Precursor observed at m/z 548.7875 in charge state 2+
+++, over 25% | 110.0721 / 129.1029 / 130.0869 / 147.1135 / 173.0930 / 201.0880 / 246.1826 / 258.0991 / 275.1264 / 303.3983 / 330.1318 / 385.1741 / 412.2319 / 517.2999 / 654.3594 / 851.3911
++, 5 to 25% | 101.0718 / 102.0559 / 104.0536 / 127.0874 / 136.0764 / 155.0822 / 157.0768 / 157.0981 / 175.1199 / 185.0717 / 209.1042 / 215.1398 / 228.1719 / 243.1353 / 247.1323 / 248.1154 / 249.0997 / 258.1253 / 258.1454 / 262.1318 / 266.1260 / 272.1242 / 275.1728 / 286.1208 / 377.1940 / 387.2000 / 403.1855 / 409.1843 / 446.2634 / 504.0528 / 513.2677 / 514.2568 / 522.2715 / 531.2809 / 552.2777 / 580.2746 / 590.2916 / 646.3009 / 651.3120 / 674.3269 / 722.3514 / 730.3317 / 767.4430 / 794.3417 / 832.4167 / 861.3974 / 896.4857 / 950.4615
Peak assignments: y1 147.1135 | y2 246.1826 | y4 446.2634 | y5 517.2999 | y6 654.3594 | y7 767.4430 | y8 896.4857 | y9²⁺ 513.2677 | b2 201.0880 | b3 330.1318 | b5 580.2746 | b6 651.3120 | b7 722.3514 | b8 851.3911 | b9 950.4615 | y1-H2O 129.1029 | y1-NH3 130.0869 | y2-H2O 228.1719 | a2 173.0930 | a5 552.2777 | internal HA 209.1042 | internal EL-CO 215.1398 | internal EL 243.1353 | internal AAE 272.1242 | internal HAAE 409.1843 | Imm-E 102.0559 | Imm-H 110.0721
Putative peptide: AEELHAAEVK (99%)
Modified residues: none | Molecular formula: C47H77N13O17 | Calculated monoisotopic mass: 1095.5560 Da | Precursor error: +4.0 ppm | Intensity explained: 52% | Cleavages seen: 9 of 9 | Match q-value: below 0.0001 | Precursor neutral mass: 1095.560 Da | Order not fixed by the main ion series: none

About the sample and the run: Sample organism: Drosophila melanogaster. enzyme=trypsin. Peptides were fragmented with HCD.